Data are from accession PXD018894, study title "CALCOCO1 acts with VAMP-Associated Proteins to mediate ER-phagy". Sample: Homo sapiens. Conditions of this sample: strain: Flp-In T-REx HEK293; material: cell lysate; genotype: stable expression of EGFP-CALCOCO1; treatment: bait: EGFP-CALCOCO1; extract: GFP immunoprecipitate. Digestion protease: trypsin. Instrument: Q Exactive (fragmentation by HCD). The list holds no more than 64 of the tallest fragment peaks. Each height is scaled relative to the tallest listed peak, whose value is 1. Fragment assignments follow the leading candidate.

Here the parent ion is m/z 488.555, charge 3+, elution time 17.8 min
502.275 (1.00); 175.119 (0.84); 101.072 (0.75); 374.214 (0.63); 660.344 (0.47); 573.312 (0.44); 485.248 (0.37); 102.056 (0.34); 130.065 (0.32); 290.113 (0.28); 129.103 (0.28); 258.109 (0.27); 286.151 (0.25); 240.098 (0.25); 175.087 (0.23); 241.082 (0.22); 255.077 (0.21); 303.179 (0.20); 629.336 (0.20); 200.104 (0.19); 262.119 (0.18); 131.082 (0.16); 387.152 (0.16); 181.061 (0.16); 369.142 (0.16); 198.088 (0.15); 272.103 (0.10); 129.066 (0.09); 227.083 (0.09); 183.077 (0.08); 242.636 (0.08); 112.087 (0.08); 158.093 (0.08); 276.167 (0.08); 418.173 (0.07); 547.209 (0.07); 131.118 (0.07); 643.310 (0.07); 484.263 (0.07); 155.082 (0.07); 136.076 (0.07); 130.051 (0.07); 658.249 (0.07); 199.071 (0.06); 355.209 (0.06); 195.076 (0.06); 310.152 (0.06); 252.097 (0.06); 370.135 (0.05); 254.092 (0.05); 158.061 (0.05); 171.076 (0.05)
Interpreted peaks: 101.072 imm(Q), 102.056 imm(E), 112.087 imm(R-17), 158.093 y1-17, 175.119 y1, 200.104 internal-AQ, 240.098 internal-QE-18, 258.109 internal-QE, 262.119 a2, 272.103 b2-18, 286.151 y2-17, 290.113 b2, 303.179 y2, 369.142 internal-QEE-18, 374.214 y3, 387.152 internal-QEE, 418.173 b3, 484.263 y4-18, 485.248 y4-17, 502.275 y4, 547.209 b4, 573.312 y5, 643.310 y6-17, 658.249 b5-18, 660.344 y6
Match: SW(ox)QEEQSAQAQR - 75%
Precursor neutral mass: 1462.643 Da